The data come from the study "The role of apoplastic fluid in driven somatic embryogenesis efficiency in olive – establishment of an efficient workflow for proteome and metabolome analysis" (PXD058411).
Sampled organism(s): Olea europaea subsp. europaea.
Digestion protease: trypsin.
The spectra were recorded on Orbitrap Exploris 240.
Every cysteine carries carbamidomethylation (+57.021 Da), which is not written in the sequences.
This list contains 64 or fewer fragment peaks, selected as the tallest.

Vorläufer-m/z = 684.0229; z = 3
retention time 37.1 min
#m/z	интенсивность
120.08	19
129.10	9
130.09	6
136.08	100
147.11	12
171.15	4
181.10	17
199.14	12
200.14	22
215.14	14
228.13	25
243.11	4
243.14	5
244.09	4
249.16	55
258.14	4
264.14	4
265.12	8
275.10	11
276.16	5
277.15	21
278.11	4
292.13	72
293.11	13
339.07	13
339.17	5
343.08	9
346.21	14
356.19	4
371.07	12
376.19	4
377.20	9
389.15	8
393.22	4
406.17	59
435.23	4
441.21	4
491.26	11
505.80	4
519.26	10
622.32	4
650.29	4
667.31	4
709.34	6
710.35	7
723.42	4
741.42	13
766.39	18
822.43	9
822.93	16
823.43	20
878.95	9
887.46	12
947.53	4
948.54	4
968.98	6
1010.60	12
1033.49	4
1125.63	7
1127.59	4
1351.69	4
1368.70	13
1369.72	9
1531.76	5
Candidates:
1. IYELYNEDLRPGPITEK, very high, 99%
Elemental formula: C93H144N22O30
Intensity explained: 51%
Cleavages seen: 11 of 16
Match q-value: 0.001
Source protein: glucan endo-1,3-beta-D-glucosidase (OLEA9_A012494, A0A8S0VAB7)
Location: 311-327
Protein's organism: Olea europaea
Peptide ends: one end was not made by the enzyme
Order taken from the database: N6-E7, L9-R10, P11-I14
Ion assignments:
ion	m/z
Y immonium	136.08
a2	249.16
b2	277.15
y14^2 M+1	823.43
y13^2	766.39
y14^2	822.93
internal IT	215.14
y7	741.42
y12	1368.70
internal YE	293.11
y15^2	887.46
y9	1010.60
y1	147.11
internal YE-H2O	275.10
y1-H2O	129.10
y3	377.20
b15-H2O^2	878.95
internal YE-CO	265.12
y10	1125.63
y1-NH3	130.09
y16^2	968.98
internal EL	243.14
y13	1531.76
y2	276.16
y2-H2O	258.14
y12-NH3	1351.69
internal YN	278.11
internal NE	244.09
y9^2	505.80